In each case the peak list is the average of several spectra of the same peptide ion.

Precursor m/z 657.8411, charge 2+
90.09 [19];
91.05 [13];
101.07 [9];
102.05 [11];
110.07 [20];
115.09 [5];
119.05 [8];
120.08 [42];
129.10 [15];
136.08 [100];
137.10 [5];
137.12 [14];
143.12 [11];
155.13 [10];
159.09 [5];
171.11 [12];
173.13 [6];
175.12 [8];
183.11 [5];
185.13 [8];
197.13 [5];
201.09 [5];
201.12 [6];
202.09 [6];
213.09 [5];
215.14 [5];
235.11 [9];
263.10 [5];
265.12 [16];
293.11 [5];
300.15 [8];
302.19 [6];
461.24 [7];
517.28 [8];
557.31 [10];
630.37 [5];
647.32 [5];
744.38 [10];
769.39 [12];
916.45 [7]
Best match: VAEVFPDMIQR(+10)
Confidence in the match: 0.99
Intensity explained: 28% | Bond coverage: 6 of 10 | From protein: Carboxy-S-adenosyl-L-methionine synthase (cmoA, P76290) | Residues: 24-34 | Taxon: Escherichia coli | Order not fixed by the main ion series: V1-A2, P6-D7, M8-Q10
Matched peaks: 185.13: y1 | 557.31: y4 | 769.39: y6 | 916.45: y7 | 171.11: b2 | 300.15: b3 | 143.12: a2 | 101.07: imm(Q) | 102.05: imm(E) | 120.08: imm(F)

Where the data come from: Sampled organism(s): Escherichia coli. Fragmentation used: HCD.